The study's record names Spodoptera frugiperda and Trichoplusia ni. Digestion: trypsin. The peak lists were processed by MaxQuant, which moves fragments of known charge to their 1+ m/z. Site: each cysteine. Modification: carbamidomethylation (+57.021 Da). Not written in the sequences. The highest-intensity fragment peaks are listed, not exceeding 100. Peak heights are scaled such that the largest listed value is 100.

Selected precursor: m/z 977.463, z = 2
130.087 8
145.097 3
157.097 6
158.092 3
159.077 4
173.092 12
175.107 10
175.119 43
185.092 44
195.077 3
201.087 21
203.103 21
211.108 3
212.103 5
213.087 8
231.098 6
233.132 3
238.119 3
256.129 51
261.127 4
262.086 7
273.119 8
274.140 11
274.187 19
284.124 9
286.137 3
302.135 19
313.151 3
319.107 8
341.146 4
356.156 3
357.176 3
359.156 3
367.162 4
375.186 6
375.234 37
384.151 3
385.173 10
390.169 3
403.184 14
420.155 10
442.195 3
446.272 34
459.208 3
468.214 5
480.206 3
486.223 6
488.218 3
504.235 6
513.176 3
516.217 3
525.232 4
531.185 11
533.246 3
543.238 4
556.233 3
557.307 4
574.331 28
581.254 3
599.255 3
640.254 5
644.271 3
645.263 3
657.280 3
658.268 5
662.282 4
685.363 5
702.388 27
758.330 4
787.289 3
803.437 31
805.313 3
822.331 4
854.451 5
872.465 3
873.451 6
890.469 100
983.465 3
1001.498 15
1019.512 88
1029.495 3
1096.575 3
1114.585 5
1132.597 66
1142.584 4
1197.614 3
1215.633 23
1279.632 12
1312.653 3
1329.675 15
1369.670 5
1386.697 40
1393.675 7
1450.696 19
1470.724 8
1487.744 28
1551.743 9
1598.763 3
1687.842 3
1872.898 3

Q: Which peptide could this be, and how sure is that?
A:
1. TTAETGNM[Oxidation]LESTQQATVR (confidence 99%)

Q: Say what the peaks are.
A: [(175.119, "y1 +R"), (274.187, "y2 +V"), (375.234, "y3 +T"), (446.272, "y4 +A"), (574.331, "y5 +Q"), (702.388, "y6 +Q"), (803.437, "y7 +T"), (890.469, "y8 +S"), (1019.512, "y9 +E"), (1132.597, "y10 +L"), (1279.632, "y11 +M[Oxidation]"), (1393.675, "y12 +N"), (1450.696, "y13 +G"), (1551.743, "y14 +T"), (203.103, "b2 +TT"), (274.140, "b3 +A"), (403.184, "b4 +E"), (504.235, "b5 +T"), (822.331, "b8 +GNM[Oxidation]"), (158.092, "y1-NH3"), (557.307, "y5-NH3"), (685.363, "y6-NH3"), (872.465, "y8-H2O"), (873.451, "y8-NH3"), (1001.498, "y9-H2O"), (1114.585, "y10-H2O"), (1215.633, "y11-CH4SO"), (1329.675, "y12-CH4SO"), (1386.697, "y13-CH4SO"), (1487.744, "y14-CH4SO"), (185.092, "b2-H2O"), (256.129, "b3-H2O"), (385.173, "b4-H2O"), (486.223, "b5-H2O"), (543.238, "b6-H2O"), (657.280, "b7-H2O"), (658.268, "b7-NH3"), (758.330, "b8-CH4SO"), (175.107, "a2"), (375.186, "a4"), (145.097, "internal TA-CO"), (159.077, "internal TG"), (173.092, "internal TA"), (201.087, "internal AE"), (213.087, "internal ET-H2O"), (231.098, "internal ET"), (233.132, "internal M[Oxidation]L-CO"), (261.127, "internal M[Oxidation]L"), (262.086, "internal NM[Oxidation]"), (273.119, "internal TGN"), (284.124, "internal TAE-H2O"), (302.135, "internal TAE"), (319.107, "internal GNM[Oxidation]"), (359.156, "internal AETG"), (390.169, "internal M[Oxidation]LE"), (420.155, "internal TGNM[Oxidation]")]

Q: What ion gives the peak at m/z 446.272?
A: m/z 446.272 is due to y4, that is, the last 4 residues (ATVR), charge 1+.

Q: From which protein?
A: 28S ribosomal protein S27, mitochondrial (LOC118263312, A0A9R0CW00, Spodoptera frugiperda), residues 96 to 113; the same sequence is also encoded elsewhere (other genes: 1).

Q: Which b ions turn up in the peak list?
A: b2, b3, b4, b5 and b8.